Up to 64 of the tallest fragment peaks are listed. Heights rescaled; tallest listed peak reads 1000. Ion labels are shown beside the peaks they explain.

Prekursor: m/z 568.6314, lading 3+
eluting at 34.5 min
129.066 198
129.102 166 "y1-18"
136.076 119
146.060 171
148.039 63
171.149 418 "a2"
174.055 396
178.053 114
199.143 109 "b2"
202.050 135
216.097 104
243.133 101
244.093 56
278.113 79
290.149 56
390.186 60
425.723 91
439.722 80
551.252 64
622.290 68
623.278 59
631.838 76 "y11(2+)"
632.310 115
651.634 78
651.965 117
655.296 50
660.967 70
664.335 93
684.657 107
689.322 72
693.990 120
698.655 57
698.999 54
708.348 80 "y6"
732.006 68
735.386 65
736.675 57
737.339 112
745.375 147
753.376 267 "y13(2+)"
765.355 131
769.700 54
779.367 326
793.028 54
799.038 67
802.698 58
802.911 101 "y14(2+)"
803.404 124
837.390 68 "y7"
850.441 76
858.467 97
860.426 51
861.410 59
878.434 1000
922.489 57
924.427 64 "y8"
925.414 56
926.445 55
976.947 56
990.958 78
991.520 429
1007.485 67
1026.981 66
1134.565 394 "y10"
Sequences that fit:
#1 VVNEKPLSEFADVEK: near certain
Mods: none
Precursor mass error: -3.2 ppm
Matched intensity: 22%
Bonds covered: 7 of 14
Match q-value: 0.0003
Stretches of unproven order: N3-E4, P6-L7, F10-K15

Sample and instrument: Digested with trypsin. MS/MS on LTQ Orbitrap Elite, fragmentation by HCD.